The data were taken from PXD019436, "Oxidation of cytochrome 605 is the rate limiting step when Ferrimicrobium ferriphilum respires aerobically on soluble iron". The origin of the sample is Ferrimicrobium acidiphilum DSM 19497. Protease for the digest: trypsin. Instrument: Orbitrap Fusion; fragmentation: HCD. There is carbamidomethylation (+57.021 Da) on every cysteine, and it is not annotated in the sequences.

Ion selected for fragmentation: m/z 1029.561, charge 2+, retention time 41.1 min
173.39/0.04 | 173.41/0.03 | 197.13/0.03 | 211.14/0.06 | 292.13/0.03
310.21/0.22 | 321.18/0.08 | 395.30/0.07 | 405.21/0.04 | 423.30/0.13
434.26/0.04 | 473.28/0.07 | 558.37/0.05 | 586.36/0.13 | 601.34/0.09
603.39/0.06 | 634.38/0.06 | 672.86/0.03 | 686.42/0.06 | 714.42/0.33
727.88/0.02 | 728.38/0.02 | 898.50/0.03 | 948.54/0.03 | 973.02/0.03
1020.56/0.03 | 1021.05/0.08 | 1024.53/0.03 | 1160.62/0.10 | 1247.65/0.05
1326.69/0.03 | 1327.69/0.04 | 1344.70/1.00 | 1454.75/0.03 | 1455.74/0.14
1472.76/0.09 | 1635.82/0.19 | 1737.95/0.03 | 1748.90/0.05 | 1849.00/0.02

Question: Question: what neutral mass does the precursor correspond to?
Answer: The calculation (m/z − 1.00728) × 2 returns 2057.107 Da.

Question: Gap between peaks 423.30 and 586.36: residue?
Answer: Observed difference: 163.06. Matching residue: tyrosine (Y). Residue mass: 163.06.

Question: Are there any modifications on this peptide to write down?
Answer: No modification to report.

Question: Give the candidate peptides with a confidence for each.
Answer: LPVIYQPSPDNSISLISSK 99%

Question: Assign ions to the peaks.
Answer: {"y3": 321.18, "y4": 434.26, "y6": 634.38, "y9": 948.54, "y11": 1160.62, "y12": 1247.65, "y13": 1344.70, "y13 2+": 672.86, "y14": 1472.76, "y15": 1635.82, "y16": 1748.90, "y18 2+": 973.02, "b2": 211.14, "b3": 310.21, "b4": 423.30, "b5": 586.36, "b6": 714.42, "b8": 898.50, "b16": 1737.95, "y13-H2O": 1326.69, "y14-H2O": 1454.75, "y14-NH3": 1455.74, "y14-H2O 2+": 727.88, "a4": 395.30, "a5": 558.37, "a6": 686.42, "precursor-H2O 2+": 1020.56, "precursor-NH3 2+": 1021.05, "PV internal": 197.13, "YQ internal": 292.13, "IYQ internal": 405.21, "PVIY internal": 473.28, "PVIYQ internal": 601.34, "y14-H2O 2+ 13C": 728.38, "y13-H2O 13C": 1327.69}

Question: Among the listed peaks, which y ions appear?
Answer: y3, y4, y6, y9, y11, y12, y13, y14, y15, y16 and y18.

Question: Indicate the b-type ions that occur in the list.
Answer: b2, b3, b4, b5, b6, b8 and b16.

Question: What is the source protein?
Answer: Periplasmic oligopeptide-binding protein (oppA, A0A0D8FXN5), residues 587 to 605.